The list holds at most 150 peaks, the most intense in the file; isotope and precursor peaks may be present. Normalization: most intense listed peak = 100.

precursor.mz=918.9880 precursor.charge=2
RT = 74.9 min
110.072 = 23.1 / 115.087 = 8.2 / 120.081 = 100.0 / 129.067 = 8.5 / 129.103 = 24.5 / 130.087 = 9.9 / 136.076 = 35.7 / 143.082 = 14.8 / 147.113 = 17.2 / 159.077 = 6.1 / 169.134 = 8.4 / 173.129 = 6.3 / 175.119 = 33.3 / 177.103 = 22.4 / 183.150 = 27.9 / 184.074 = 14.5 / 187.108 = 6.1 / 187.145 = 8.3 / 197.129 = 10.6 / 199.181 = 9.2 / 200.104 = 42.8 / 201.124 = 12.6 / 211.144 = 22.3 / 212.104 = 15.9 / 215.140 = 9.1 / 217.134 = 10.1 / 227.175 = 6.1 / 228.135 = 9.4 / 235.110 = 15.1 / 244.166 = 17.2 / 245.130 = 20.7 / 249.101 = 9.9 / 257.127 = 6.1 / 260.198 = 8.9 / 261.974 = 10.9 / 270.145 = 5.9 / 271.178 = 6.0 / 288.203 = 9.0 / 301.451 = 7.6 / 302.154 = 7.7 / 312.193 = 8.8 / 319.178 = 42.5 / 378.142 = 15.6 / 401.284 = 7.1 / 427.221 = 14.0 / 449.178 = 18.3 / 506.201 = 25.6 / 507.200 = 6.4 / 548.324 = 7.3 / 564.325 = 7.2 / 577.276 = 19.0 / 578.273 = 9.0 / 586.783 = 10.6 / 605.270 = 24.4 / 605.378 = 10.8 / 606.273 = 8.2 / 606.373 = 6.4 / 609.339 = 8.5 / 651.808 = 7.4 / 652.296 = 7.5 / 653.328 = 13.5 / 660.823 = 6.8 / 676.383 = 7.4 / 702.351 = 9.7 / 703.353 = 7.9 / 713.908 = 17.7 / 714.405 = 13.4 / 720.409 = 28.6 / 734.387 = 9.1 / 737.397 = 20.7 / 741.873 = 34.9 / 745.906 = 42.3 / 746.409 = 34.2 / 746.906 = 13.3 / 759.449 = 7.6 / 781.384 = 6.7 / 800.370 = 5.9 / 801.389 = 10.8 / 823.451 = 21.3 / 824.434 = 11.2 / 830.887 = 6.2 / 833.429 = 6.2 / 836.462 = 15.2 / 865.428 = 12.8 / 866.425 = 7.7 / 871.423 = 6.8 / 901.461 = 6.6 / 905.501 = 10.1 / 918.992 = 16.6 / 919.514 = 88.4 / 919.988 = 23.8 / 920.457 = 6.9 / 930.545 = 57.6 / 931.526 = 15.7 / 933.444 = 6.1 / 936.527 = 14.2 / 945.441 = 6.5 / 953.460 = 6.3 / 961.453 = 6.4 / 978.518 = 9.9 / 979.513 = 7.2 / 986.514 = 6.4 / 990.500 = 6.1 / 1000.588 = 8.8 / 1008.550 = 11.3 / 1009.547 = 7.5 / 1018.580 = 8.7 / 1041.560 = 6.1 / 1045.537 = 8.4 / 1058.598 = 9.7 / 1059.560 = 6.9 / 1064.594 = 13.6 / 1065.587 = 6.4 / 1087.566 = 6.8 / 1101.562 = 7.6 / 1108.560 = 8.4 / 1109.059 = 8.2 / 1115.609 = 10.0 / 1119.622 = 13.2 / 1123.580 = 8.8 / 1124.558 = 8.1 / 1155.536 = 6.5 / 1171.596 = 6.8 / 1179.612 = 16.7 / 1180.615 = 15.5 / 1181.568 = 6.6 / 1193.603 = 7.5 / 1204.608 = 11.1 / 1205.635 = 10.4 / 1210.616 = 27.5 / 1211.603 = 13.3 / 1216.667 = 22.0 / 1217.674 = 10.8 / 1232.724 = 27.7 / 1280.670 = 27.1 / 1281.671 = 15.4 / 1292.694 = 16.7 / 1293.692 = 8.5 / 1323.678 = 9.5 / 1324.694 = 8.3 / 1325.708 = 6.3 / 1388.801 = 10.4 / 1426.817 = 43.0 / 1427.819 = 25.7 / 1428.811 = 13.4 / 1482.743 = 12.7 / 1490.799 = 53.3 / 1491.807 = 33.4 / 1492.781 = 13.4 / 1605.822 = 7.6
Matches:
1. AAGFPLTDQLFQM[Oxidation]IIR (0.99)
Modified residues: oxidation on M13
Formula: C84H133N21O23S
Monoisotopic mass: 1835.9604 Da
Precursor mass error: +0.6 ppm
Bonds covered: 13 of 15
Taxon: Danio rerio
Stretches of unproven order: P5-L6
Ions assigned: 115.087 [a2], 120.081 [imm. F], 143.082 [b2], 175.119 [y1], 200.104 [b3], 271.178 [y2-NH3], 288.203 [y2], 312.193 [internal-PLT], 401.284 [y3], 427.221 [internal-PLTD], 548.324 [y4], 676.383 [y5], 713.908 [y12-CH4SO^2], 714.405 [y12-CH4SO^2 isotope], 737.397 [y12-NH3^2], 745.906 [y12^2], 746.409 [y12^2 isotope], 746.906 [y12^2 2nd isotope], 759.449 [y6-CH4SO], 823.451 [y6], 918.992 [parent^2], 936.527 [y7], 1064.594 [y8], 1179.612 [y9], 1180.615 [y9 isotope], 1216.667 [y10-CH4SO], 1217.674 [y10-CH4SO isotope], 1280.670 [y10], 1281.671 [y10 isotope], 1426.817 [y12-CH4SO], 1427.819 [y12-CH4SO isotope], 1428.811 [y12-CH4SO 2nd isotope], 1490.799 [y12], 1491.807 [y12 isotope]

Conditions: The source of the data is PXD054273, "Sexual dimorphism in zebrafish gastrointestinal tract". Source organism: Danio rerio. Sample conditions: material: gastrointestinal tract. The peptides result from digestion with trypsin. Instrument and fragmentation method: Q Exactive HF, HCD.